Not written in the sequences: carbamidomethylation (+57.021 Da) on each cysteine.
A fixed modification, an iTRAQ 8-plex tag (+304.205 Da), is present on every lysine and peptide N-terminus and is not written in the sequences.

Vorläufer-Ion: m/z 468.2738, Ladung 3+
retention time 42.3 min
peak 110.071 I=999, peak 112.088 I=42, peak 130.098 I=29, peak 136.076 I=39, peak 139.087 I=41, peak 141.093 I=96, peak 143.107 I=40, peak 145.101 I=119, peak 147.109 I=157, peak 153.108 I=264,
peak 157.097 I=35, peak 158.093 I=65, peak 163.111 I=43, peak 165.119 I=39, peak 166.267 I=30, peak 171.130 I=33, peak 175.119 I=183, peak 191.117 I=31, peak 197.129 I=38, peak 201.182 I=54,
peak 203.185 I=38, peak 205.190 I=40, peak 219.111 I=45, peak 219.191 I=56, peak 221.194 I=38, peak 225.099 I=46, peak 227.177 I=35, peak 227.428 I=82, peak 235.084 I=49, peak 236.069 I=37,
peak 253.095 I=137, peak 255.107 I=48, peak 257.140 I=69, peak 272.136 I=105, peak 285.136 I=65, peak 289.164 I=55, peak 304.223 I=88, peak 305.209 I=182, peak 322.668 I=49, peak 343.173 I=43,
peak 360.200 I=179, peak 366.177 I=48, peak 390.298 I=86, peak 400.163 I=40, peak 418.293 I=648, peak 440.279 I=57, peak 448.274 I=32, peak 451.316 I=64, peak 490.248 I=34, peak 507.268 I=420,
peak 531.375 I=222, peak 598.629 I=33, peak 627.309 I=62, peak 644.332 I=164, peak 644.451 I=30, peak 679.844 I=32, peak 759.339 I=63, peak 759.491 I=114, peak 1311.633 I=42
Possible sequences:
1) ILLDHFANR (0.65)
2) LLLDHFANR (0.35)
Neutral mass: 1401.800 Da
Matched peaks under the best match:
Imm-H 110.071
Imm-R-NH3 112.088
y1-NH3 158.093
y1 175.119
int(FA-CO) 191.117
int(FA) 219.111
int(DH-CO) 225.099
int(LL) 227.177
int(DH) 253.095
int(HF-CO) 257.140
y2-NH3 272.136
int(HF) 285.136
y2 289.164
y5 2+ 322.668
y3-NH3 343.173
y3 360.200
int(LDH) 366.177
a1 390.298
int(DHF) 400.163
b1 418.293
y4-NH3 490.248
y4 507.268
b2 531.375
y5-NH3 627.309
y5 644.332
y6 759.339
b4 759.491

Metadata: The origin of the sample is Capra hircus. Digestion: trypsin. Recorded on Q Exactive HF.